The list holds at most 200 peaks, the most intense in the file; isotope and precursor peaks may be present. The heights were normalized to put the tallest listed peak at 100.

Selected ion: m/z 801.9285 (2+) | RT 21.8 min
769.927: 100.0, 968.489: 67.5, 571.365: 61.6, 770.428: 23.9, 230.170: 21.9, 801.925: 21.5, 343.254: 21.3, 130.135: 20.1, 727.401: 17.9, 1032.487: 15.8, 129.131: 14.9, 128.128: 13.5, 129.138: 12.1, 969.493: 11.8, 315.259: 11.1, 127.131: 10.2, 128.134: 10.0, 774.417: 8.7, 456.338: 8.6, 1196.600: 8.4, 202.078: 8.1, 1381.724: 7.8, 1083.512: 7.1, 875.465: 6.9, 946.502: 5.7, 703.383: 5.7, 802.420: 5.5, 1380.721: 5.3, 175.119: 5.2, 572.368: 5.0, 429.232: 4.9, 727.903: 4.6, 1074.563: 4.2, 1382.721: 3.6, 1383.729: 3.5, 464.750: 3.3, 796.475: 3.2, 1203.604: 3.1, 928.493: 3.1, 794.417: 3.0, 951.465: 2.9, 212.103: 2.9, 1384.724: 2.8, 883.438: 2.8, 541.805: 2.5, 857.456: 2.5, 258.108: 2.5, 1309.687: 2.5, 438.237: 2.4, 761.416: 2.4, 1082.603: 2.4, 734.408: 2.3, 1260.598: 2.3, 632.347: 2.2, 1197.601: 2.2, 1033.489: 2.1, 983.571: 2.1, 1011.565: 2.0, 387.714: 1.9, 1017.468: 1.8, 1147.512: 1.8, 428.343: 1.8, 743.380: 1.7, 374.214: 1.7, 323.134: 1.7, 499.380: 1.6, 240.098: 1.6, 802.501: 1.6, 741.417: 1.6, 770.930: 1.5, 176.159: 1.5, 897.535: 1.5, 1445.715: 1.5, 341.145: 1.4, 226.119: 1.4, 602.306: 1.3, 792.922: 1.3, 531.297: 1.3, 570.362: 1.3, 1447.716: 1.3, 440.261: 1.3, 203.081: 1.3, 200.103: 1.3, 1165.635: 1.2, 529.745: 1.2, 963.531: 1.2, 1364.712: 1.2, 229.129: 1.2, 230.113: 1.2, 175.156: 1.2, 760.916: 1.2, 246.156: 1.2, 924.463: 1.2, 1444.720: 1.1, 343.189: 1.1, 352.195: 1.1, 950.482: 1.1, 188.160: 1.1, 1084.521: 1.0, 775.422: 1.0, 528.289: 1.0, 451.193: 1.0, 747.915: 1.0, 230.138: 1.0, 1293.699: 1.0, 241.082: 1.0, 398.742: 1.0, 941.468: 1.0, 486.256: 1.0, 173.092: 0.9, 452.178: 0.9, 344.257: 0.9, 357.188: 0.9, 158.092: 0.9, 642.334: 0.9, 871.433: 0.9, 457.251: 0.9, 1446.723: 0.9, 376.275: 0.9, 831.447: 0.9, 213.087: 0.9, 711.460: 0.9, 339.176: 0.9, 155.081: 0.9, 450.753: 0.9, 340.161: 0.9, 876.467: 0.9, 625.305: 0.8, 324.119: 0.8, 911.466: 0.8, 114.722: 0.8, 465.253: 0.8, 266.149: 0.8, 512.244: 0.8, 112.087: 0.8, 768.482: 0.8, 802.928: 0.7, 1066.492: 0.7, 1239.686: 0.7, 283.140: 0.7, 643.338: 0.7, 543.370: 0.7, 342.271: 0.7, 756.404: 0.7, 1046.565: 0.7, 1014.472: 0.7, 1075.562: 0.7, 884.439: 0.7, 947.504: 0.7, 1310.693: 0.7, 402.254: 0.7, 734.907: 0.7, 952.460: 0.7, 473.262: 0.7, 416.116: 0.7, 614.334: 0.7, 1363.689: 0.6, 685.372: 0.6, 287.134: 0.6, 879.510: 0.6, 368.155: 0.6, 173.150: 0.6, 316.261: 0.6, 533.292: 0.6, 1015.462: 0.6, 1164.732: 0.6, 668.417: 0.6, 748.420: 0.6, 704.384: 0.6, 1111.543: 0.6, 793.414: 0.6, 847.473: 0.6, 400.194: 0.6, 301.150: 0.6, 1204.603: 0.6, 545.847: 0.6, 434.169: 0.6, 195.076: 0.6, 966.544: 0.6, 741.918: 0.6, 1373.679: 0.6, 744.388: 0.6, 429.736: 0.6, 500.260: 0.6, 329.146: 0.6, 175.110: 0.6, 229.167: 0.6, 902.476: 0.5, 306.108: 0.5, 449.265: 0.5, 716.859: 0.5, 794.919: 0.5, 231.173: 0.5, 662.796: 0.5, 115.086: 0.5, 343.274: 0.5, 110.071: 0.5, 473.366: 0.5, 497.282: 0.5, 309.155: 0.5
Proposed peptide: (tmt)-IIDPQTNAM(ox)QAR
Assignment confidence: confident
Modifications: a TMT 6/10/11-plex tag on the N-terminus and oxidation on M9
Molecular formula: C64[13C]4H116N19[15N]O22S
Theoretical neutral mass: 1601.8398 Da
Precursor error: +1.6 ppm
Matched intensity: 70%
Bonds covered: 10 of 11
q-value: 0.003
Measured neutral mass: 1601.842 Da
Stretches of unproven order: T6-N7
Explained peaks: 175.119 y1, 246.156 y2, 374.214 y3, 1032.487 y9, 1147.512 y10, 1260.598 y11, 343.254 b1, 456.338 b2, 571.365 b3, 668.417 b4, 796.475 b5, 1011.565 b7, 1082.603 b8, 158.092 y1-NH3, 229.129 y2-NH3, 357.188 y3-NH3, 457.251 y4-CH4SO, 528.289 y5-CH4SO, 642.334 y6-CH4SO, 743.380 y7-CH4SO, 871.433 y8-CH4SO, 968.489 y9-CH4SO, 1014.472 y9-H2O, 1015.462 y9-NH3, 1083.512 y10-CH4SO, 1196.600 y11-CH4SO, 879.510 b6-H2O, 1165.635 b9-CH4SO, 1293.699 b10-CH4SO, 315.259 a1, 428.343 a2, 543.370 a3, 768.482 a5, 983.571 a7, 769.927 parent-CH4SO²⁺, 792.922 parent-H2O²⁺, 793.414 parent-NH3²⁺, 801.925 parent²⁺, 287.134 internal-TNA, 341.145 internal-DPQ, 434.169 internal-TNAM(ox), 512.244 internal-PQTNA, 112.087 imm. R-NH3, 230.170 cleaved tag, 127.131 reporter, 128.128 reporter, 128.134 reporter, 129.131 reporter, 129.138 reporter, 130.135 reporter, 231.173 cleaved tag isotope, 316.261 a1 isotope, 344.257 b1 isotope, 572.368 b3 isotope, 643.338 y6-CH4SO isotope, 744.388 y7-CH4SO isotope, 770.428 parent-CH4SO²⁺ isotope, 770.930 parent-CH4SO²⁺ 2nd isotope, 802.420 parent²⁺ isotope, 802.928 parent²⁺ 2nd isotope, 969.493 y9-CH4SO isotope, 1033.489 y9 isotope, 1084.521 y10-CH4SO isotope, 1197.601 y11-CH4SO isotope

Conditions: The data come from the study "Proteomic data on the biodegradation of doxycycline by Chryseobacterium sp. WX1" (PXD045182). Sample organism: Chryseobacterium sp. P567. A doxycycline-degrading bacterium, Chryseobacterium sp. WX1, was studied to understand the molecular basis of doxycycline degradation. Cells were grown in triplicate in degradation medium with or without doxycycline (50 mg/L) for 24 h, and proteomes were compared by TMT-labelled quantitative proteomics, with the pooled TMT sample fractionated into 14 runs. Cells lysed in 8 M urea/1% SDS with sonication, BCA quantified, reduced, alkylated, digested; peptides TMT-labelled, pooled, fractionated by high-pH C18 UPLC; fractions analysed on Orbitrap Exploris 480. Sample details: strain: WX1; material: cells; time: 24 h; medium: doxycycline degradation medium. Enzyme used for proteolysis: trypsin. How were the spectra acquired? On Orbitrap Exploris 480, using HCD.